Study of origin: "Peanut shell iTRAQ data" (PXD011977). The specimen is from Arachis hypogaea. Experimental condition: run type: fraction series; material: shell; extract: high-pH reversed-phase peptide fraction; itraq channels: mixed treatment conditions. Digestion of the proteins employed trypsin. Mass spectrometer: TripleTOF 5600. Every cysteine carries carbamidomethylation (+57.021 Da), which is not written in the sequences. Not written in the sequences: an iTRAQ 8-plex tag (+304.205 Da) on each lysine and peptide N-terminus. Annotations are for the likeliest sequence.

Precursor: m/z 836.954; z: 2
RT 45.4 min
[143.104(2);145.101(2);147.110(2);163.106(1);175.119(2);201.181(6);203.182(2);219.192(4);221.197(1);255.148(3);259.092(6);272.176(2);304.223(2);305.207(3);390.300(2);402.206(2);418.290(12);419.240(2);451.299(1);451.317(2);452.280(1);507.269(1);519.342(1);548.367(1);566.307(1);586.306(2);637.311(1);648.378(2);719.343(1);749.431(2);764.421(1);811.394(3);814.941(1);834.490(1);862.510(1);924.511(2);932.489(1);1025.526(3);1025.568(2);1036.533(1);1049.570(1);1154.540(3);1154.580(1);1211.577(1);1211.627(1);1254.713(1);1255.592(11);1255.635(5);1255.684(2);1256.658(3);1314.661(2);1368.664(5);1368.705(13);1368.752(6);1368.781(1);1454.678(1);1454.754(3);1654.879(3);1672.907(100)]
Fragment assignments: 175.119 [y1 +R], 272.176 [y2 +P], 419.240 [y3 +F], 566.307 [y4 +F], 811.394 [y7 +SSA], 924.511 [y8 +I], 1025.526 [y9 +T], 1154.580 [y10 +E], 1255.635 [y11 +T], 418.290 [b1 +L], 519.342 [b2 +T], 648.378 [b3 +E], 749.431 [b4 +T], 862.510 [b5 +I], 1254.713 [b9], 255.148 [y2-NH3], 390.300 [a1], 1672.907 [precursor]
ID: LTETISSAFFPR
How sure: almost certain
Mods: only the fixed ones | Molecular formula: C70[13C]7H121N18[15N]O22 | Calculated monoisotopic mass: 1671.9139 Da | Intensity explained: 57% | From protein: acylaminoacyl-peptidase (Ahy_B02g060597, A0A445AJ02) | Precursor neutral mass: 1671.893 Da